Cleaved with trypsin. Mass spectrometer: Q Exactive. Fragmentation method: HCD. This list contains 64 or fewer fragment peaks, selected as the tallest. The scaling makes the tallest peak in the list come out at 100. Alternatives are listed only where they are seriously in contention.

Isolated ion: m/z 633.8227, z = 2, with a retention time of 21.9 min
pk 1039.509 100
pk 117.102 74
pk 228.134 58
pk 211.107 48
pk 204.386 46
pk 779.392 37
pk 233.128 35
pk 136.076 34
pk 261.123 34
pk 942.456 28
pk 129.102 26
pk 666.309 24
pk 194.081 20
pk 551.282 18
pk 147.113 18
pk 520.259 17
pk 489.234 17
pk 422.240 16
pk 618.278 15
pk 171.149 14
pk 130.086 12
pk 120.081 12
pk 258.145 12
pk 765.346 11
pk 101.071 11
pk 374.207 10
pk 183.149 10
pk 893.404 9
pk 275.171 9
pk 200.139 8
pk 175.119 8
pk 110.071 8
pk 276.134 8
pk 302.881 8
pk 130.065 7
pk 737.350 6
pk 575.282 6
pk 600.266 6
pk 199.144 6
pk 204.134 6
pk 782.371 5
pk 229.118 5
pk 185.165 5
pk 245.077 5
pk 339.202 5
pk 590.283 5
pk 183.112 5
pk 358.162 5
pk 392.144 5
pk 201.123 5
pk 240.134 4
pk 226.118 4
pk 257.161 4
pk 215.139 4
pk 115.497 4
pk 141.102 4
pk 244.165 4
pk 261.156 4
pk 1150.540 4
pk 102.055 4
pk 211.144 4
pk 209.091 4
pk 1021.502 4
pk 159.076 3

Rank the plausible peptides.
VQPYLDEFQK
Conf.: 99%

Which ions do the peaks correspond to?
101.07 is Q immonium, 102.06 is E immonium, 120.08 is F immonium, 129.10 is y1-H2O, 130.09 is y1-NH3, 136.08 is Y immonium, 147.11 is y1, 200.14 is a2, 201.12 is int. LD-CO, 211.11 is b2-NH3, 226.12 is int. QP, 228.13 is b2, 229.12 is int. LD, 233.13 is int. PY-CO, 245.08 is int. DE, 257.16 is y2-H2O, 258.15 is y2-NH3, 261.12 is int. PY, 275.17 is y2, 276.13 is int. FQ, 358.16 is int. LDE, 374.21 is int. PYL, 392.14 is int. DEF, 422.24 is y3, 489.23 is int. PYLD, 520.26 is y8++, 551.28 is y4, 575.28 is y9-H2O++, 618.28 is int. PYLDE, 666.31 is y5, 765.35 is int. PYLDEF, 779.39 is y6, 942.46 is y7, 1021.50 is y8-H2O, 1039.51 is y8, 1150.54 is y9-NH3

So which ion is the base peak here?
The signal at m/z 1039.509 is annotated y8: the last 8 residues (PYLDEFQK), charge 1+.